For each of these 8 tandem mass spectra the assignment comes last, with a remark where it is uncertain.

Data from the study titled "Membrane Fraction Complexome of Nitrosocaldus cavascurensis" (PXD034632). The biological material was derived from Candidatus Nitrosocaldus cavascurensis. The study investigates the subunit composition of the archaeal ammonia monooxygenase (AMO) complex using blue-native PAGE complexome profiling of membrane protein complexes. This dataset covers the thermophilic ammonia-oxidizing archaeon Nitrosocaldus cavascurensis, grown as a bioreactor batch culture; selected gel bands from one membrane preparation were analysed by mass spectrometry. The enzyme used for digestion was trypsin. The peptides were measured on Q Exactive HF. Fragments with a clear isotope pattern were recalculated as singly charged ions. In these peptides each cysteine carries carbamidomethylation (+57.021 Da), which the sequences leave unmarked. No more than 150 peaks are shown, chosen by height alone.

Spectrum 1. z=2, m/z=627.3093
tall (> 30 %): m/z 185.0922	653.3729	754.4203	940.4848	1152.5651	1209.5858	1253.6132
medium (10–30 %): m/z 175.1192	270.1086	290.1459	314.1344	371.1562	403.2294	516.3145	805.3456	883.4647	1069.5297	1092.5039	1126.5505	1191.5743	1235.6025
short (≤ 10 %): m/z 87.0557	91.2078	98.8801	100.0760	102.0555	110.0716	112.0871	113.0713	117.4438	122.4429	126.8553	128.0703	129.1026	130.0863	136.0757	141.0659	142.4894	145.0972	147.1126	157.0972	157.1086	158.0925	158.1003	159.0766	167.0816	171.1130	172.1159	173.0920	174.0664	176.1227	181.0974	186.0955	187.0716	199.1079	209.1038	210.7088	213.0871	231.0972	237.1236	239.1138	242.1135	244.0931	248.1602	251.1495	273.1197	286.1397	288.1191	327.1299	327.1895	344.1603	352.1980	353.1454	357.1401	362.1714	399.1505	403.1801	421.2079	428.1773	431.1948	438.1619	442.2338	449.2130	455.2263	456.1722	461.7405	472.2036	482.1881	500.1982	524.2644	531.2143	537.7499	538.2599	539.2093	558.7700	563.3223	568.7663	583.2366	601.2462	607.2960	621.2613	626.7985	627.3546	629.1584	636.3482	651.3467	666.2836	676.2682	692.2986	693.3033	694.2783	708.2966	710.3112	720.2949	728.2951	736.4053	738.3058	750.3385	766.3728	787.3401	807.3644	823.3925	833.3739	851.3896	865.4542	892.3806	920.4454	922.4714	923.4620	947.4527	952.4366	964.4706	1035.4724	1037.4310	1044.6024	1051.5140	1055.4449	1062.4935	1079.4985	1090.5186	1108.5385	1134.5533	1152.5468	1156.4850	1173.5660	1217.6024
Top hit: [Delta:H(2)C(2)]-TGEGETHLIDR (85%); alternatively anything else (15%)
Modified residues: an acetaldehyde adduct on the N-terminus
Peak identities: 100.08 = a1, 102.06 = immonium E, 110.07 = immonium H, 112.09 = immonium R-NH3, 128.07 = b1, 157.10 = a2, 157.11 = y1-H2O, 158.09 = y1-NH3, 158.10 = a2 isotope, 159.08 = int(GE-CO), 167.08 = b2-H2O, 175.12 = y1, 176.12 = y1 isotope, 185.09 = b2, 186.10 = b2 isotope, 187.07 = int(GE), 213.09 = int(ET-H2O), 231.10 = int(ET), 239.11 = int(TH), 244.09 = int(GEG), 251.15 = int(HL), 270.11 = int(GET-H2O), 273.12 = y2-NH3, 286.14 = a3, 288.12 = int(GET), 290.15 = y2, 314.13 = b3, 327.19 = y5++, 352.20 = int(THL), 353.15 = b4-H2O, 371.16 = b4, 403.23 = y3, 442.23 = y7++, 461.74 = y8-H2O++, 472.20 = a5, 482.19 = b5-H2O, 500.20 = b5, 516.31 = y4, 583.24 = b6-H2O, 601.25 = b6, 636.35 = y5-NH3, 653.37 = y5, 710.31 = a7, 720.29 = b7-H2O, 736.41 = y6-H2O, 738.31 = b7, 754.42 = y6, 823.39 = a8, 833.37 = b8-H2O, 851.39 = b8, 865.45 = y7-H2O, 883.46 = y7, 922.47 = y8-H2O, 923.46 = y8-NH3, 940.48 = y8, 964.47 = b9, 1051.51 = y9-H2O, 1069.53 = y9, 1079.50 = b10, 1108.54 = y10-H2O, 1126.55 = y10, 1253.61 = parent

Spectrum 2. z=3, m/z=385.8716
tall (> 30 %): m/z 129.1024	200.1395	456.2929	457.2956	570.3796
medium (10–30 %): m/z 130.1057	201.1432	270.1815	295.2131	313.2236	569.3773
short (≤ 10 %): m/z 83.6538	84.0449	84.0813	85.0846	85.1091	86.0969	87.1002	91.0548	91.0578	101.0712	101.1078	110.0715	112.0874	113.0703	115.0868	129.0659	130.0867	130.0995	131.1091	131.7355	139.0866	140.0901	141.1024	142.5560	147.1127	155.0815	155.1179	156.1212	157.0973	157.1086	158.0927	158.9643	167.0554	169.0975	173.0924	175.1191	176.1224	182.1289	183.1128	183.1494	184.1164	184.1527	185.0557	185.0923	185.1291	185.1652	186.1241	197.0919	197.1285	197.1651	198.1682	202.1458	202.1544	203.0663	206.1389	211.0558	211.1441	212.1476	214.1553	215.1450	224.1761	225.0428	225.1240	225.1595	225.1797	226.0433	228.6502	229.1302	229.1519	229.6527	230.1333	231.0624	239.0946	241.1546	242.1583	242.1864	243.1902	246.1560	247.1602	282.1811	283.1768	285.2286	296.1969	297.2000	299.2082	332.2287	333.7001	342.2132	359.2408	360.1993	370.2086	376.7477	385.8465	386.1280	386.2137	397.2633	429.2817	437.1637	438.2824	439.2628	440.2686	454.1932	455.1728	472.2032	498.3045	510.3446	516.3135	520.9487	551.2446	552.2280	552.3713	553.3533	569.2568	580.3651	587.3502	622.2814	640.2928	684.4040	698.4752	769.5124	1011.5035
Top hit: QLDDPASPGKK (90%)
Modified residues: none
Peak identities: 84.04 = immonium Q-NH3, 84.08 = immonium K-NH3, 85.08 = immonium K-NH3 isotope, 86.10 = immonium L/I, 87.10 = immonium L/I isotope, 101.07 = a1, 101.11 = immonium K, 129.10 = y1-H2O, 130.09 = y1-NH3, 130.11 = y1-H2O isotope, 131.11 = y1-H2O 2nd isotope, 147.11 = y1, 214.16 = a2, 215.15 = y4++, 225.12 = b2-NH3, 332.23 = y3, 333.70 = y7-H2O++, 429.28 = y4, 454.19 = b4-H2O, 455.17 = b4-NH3, 472.20 = b4, 498.30 = y5-H2O, 516.31 = y5, 551.24 = b5-H2O, 552.23 = b5-NH3, 569.26 = b5, 587.35 = y6, 622.28 = b6-H2O, 640.29 = b6, 684.40 = y7

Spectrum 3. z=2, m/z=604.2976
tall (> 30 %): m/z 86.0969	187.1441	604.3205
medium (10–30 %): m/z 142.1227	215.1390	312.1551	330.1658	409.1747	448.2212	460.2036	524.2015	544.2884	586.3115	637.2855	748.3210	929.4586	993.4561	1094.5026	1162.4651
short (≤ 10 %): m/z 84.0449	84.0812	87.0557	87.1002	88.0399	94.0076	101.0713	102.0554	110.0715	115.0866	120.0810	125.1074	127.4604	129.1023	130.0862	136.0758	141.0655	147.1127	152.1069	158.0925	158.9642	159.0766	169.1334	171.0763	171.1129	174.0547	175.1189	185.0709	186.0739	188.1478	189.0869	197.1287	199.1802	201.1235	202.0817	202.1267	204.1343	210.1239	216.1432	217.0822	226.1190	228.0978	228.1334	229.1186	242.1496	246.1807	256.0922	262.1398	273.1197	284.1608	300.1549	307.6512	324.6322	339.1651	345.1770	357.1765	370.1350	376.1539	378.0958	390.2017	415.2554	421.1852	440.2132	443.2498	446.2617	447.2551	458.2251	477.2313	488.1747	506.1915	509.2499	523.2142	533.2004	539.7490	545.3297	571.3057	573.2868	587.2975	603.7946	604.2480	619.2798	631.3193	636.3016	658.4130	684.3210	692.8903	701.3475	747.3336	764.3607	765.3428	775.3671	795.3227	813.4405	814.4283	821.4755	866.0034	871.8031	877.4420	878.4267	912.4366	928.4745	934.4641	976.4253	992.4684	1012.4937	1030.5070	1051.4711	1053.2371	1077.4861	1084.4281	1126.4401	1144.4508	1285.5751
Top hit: ITDLQLN[Deamidated]M[Oxidation]DK (99%)
Modified residues: deamidation on N7 and oxidation on M8
Peak identities: 84.04 = immonium Q-NH3, 84.08 = immonium K-NH3, 86.10 = immonium L/I, 87.10 = immonium L/I isotope, 88.04 = immonium D, 101.07 = immonium Q, 129.10 = y1-H2O, 130.09 = y1-NH3, 147.11 = y1, 187.14 = a2, 188.15 = a2 isotope, 189.09 = int(TD-CO), 197.13 = b2-H2O, 201.12 = int(DL-CO), 202.13 = int(DL-CO) isotope, 215.14 = b2, 216.14 = b2 isotope, 217.08 = int(TD), 229.12 = int(DL), 242.15 = int(LQ), 262.14 = y2, 312.16 = b3-H2O, 330.17 = b3, 345.18 = y3-CH4SO, 357.18 = int(DLQ), 376.15 = int(LN[Deamidated]M[Oxidation]), 378.10 = int(N[Deamidated]M[Oxidation]D), 409.17 = y3, 415.26 = a4, 443.25 = b4, 458.23 = int(TDLQ), 460.20 = y4-CH4SO, 506.19 = y4-H2O, 524.20 = y4, 571.31 = b5, 573.29 = y5-CH4SO, 619.28 = y5-H2O, 637.29 = y5, 701.35 = y6-CH4SO, 747.33 = y6-H2O, 748.32 = y6-NH3, 765.34 = y6, 814.43 = y7-CH4SO, 878.43 = y7, 929.46 = y8-CH4SO, 976.43 = y8-NH3, 993.46 = y8, 1030.51 = y9-CH4SO, 1077.49 = y9-NH3, 1094.50 = y9

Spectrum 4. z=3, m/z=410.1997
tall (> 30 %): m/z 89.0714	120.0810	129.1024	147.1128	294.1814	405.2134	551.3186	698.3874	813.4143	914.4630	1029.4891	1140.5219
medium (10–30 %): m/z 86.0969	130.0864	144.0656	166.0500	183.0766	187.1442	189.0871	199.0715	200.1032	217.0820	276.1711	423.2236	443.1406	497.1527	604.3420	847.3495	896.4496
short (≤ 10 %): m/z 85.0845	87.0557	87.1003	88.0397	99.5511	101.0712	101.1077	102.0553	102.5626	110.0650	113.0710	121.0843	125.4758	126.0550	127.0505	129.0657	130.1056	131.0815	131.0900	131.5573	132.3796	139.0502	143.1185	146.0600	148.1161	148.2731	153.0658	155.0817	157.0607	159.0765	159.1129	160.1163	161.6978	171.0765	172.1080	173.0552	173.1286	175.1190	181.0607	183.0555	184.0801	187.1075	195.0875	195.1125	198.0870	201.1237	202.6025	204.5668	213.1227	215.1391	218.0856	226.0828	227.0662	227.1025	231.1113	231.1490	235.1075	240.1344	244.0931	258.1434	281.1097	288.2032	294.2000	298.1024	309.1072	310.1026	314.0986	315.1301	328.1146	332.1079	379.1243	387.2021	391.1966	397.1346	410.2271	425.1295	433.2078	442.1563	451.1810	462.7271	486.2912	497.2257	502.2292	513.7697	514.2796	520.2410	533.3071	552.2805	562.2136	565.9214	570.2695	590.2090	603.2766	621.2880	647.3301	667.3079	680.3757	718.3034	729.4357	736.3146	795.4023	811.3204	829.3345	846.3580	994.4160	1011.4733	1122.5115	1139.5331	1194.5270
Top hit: AQDTDFKEFK (99%)
Modified residues: none
Peak identities: 88.04 = immonium D, 101.07 = immonium Q, 101.11 = immonium K, 102.06 = immonium E, 120.08 = immonium F, 121.08 = immonium F isotope, 129.10 = y1-H2O, 130.09 = y1-NH3, 130.11 = y1-H2O isotope, 131.09 = y1-NH3 isotope, 147.11 = y1, 148.12 = y1 isotope, 172.11 = a2, 183.08 = b2-NH3, 184.08 = b2-NH3 isotope, 189.09 = int(DT-CO), 199.07 = int(DT-H2O), 200.10 = b2, 217.08 = int(DT), 218.09 = int(DT) isotope, 240.13 = int(KE-H2O), 244.09 = int(QD), 258.14 = int(KE), 276.17 = y2-H2O, 294.18 = y2, 298.10 = b3-NH3, 314.10 = int(DTD-H2O), 315.13 = b3, 332.11 = int(DTD), 391.20 = int(DFK), 405.21 = y3-H2O, 423.22 = y3, 520.24 = int(DFKE), 533.31 = y4-H2O, 551.32 = y4, 552.28 = int(FKEF), 570.27 = y9-H2O++, 680.38 = y5-H2O, 698.39 = y5, 795.40 = y6-H2O, 813.41 = y6, 896.45 = y7-H2O, 914.46 = y7, 1011.47 = y8-H2O, 1029.49 = y8, 1139.53 = y9-H2O, 1140.52 = y9-NH3

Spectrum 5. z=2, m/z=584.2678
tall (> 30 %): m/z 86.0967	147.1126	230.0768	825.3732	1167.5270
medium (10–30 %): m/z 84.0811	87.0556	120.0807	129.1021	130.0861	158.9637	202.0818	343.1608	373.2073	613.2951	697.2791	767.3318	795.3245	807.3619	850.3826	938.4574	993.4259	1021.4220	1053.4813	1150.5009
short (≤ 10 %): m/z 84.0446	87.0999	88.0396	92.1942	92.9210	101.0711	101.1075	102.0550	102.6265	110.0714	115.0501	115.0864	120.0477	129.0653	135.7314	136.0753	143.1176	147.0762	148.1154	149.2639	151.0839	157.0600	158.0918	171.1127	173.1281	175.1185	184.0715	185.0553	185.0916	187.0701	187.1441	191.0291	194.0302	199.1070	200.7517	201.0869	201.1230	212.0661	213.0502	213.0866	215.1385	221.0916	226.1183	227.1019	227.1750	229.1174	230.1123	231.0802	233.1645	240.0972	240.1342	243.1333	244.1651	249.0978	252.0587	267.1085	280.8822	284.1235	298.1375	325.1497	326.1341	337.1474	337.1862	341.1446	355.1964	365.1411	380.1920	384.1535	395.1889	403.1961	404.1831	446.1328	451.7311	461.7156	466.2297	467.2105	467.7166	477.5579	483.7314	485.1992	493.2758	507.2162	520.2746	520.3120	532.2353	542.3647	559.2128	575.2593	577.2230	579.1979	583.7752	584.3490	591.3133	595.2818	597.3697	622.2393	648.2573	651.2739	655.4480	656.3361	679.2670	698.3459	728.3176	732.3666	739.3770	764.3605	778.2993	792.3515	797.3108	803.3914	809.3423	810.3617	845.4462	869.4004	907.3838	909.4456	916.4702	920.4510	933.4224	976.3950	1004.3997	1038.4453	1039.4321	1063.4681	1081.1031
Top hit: NDLPDAFPEK and a sodium ion in place of a proton (+21.982 Da), position not fixed by the fragments (90%)
Peak identities: 84.04 = immonium E-H2O, 84.08 = immonium K-NH3, 86.10 = immonium L/I, 87.06 = a1, 87.10 = immonium L/I isotope, 88.04 = immonium D, 101.11 = immonium K, 102.06 = immonium E, 120.08 = immonium F, 129.10 = y1-H2O, 130.09 = y1-NH3, 147.11 = y1, 148.12 = y1 isotope, 199.11 = int(PE-CO), 201.12 = int(DL-CO), 202.08 = a2, 212.07 = b2-H2O, 213.05 = b2-NH3, 227.10 = int(PE), 229.12 = int(DL), 230.08 = b2, 231.08 = b2 isotope, 325.15 = b3-H2O, 326.13 = b3-NH3, 343.16 = b3, 355.20 = y3-H2O, 373.21 = y3, 404.18 = y7-H2O++, 520.27 = y4, 559.21 = b5-H2O, 575.26 = parent-H2O++, 577.22 = b5, 591.31 = y5, 648.26 = b6, 679.27 = int(PD[Cation:Na]AFPE), 728.32 = y6, 767.33 = a7, 778.30 = b7-NH3, 795.32 = b7, 807.36 = y7-H2O, 825.37 = y7, 920.45 = y8-H2O, 938.46 = y8, 993.43 = a9, 1004.40 = b9-NH3, 1021.42 = b9, 1053.48 = y9, 1167.53 = parent

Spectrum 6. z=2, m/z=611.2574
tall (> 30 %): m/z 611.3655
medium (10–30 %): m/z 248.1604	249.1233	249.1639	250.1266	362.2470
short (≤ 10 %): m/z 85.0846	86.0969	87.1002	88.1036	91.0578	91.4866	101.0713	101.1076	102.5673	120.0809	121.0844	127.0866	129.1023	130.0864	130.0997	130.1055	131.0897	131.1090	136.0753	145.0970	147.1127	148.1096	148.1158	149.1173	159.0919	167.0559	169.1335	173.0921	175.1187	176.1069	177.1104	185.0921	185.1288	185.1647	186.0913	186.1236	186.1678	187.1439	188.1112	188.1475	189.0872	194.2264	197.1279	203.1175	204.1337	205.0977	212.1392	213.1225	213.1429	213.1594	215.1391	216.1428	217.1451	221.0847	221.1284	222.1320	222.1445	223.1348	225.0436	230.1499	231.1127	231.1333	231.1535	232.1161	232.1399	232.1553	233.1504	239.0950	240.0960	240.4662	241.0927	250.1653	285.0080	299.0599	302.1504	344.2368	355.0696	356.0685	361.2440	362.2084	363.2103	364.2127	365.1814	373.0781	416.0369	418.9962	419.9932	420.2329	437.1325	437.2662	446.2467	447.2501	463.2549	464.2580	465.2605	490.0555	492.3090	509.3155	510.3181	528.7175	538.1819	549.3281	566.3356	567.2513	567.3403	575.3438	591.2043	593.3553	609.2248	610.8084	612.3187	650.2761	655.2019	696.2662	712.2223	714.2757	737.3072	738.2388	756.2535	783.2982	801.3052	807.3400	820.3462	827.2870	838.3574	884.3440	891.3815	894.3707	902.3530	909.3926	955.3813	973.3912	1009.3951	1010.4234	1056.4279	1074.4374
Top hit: FTATSSM[Oxidation]DW[Dioxidation]K (90%)
Modified residues: oxidation on M7 and dioxidation on W9
Peak identities: 101.11 = immonium K, 120.08 = immonium F, 121.08 = immonium F isotope, 129.10 = y1-H2O, 130.09 = y1-NH3, 131.09 = y1-NH3 isotope, 147.11 = y1, 148.12 = y1 isotope, 149.12 = y1 2nd isotope, 159.09 = immonium W, 221.13 = a2, 231.11 = b2-H2O, 232.12 = b2-H2O isotope, 249.12 = b2, 302.15 = b3-H2O, 365.18 = y2, 437.13 = int(SSM[Oxidation]D), 528.72 = y9-H2O++, 609.22 = y4-H2O, 650.28 = y5-CH4SO, 696.27 = y5-H2O, 714.28 = y5, 737.31 = y6-CH4SO, 783.30 = y6-H2O, 801.31 = y6, 838.36 = y7-CH4SO, 884.34 = y7-H2O, 902.35 = y7, 909.39 = y8-CH4SO, 955.38 = y8-H2O, 973.39 = y8, 1056.43 = y9-H2O, 1074.44 = y9

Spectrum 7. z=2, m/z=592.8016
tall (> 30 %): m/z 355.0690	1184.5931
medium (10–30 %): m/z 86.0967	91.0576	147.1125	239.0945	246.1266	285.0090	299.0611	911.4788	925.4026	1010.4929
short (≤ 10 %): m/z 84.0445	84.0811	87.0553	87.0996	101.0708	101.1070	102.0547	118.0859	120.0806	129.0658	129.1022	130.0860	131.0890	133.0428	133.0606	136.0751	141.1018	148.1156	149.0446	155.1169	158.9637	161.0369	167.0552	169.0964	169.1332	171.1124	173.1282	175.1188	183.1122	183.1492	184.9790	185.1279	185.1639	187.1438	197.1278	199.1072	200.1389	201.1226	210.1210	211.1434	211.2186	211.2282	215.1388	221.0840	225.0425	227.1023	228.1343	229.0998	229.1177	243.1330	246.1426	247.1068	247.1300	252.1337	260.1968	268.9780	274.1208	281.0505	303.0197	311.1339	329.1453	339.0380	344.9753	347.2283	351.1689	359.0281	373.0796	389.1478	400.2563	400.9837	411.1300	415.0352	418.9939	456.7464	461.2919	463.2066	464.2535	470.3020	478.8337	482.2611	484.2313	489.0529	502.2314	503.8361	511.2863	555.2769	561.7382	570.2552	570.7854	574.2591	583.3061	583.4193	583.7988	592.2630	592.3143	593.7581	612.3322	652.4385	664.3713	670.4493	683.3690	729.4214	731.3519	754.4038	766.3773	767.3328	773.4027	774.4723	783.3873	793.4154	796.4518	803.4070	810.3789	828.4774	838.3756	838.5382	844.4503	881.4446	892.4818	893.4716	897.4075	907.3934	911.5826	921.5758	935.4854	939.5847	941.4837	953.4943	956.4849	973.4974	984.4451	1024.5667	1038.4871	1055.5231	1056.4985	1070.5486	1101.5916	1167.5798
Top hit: no reliable match

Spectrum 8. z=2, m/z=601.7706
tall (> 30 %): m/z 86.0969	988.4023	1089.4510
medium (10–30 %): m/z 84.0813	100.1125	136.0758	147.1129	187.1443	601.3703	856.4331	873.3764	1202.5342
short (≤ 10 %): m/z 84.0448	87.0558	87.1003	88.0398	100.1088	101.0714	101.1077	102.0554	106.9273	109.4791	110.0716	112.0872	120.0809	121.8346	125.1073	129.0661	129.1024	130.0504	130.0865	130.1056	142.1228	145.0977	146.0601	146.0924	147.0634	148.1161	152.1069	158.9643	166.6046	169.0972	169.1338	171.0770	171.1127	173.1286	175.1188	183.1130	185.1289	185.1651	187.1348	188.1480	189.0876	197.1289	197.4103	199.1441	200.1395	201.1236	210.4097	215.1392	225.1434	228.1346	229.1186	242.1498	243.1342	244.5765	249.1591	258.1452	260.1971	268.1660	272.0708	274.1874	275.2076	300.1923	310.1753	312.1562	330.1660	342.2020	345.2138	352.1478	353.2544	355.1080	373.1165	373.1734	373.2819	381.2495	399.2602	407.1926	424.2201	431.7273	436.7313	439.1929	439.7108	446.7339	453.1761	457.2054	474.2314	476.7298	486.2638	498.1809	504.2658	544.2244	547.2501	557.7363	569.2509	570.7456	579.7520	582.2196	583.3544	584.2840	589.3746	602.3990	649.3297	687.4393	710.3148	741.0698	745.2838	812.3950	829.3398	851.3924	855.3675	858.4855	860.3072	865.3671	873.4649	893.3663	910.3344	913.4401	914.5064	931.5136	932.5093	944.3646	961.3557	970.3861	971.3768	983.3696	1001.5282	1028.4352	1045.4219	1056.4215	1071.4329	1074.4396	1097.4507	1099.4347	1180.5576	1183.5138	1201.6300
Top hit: unidentified